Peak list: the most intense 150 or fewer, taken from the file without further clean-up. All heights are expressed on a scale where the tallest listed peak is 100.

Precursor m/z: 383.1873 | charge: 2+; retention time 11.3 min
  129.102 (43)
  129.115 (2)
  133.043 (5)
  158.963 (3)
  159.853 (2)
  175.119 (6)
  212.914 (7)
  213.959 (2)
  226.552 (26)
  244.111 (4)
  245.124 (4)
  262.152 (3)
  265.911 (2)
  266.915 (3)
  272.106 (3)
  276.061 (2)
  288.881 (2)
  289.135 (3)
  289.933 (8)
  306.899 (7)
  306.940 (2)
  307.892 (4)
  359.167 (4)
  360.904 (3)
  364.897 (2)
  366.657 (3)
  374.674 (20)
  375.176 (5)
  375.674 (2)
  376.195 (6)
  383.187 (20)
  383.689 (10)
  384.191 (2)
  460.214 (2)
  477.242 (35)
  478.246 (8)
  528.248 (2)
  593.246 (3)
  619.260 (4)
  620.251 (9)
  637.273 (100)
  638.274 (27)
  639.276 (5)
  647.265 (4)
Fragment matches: 175.119: y1, 262.152: y2, 477.242: y5, 637.273: y6, 289.135: b2, 245.124: y2-NH3, 460.214: y5-NH3, 619.260: y6-H2O, 620.251: y6-NH3, 272.106: b2-NH3, 374.674: p-NH3^2, 383.187: p^2, 129.115: imm R, 133.043: imm C(cam), 375.176: p-NH3^2+i, 375.674: p-NH3^2+2i, 383.689: p^2+i, 384.191: p^2+2i, 478.246: y5+i, 638.274: y6+i, 639.276: y6+2i
Peptide matches:
  KC[Carbamidomethyl]SAGSR | 0.95
Molecular formula: C28H52N12O11S; Monoisotopic mass: 764.3599 Da; Mass error: +0.2 ppm; Explained intensity: 66%; Cleavages seen: 4 of 6

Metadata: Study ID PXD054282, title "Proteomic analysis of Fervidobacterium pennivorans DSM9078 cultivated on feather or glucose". The sample under study is from Fervidobacterium pennivorans DSM 9078. The sample: strain: DSM 9078; genome: CP003260. Digest: trypsin. Data acquired on Orbitrap Exploris 480.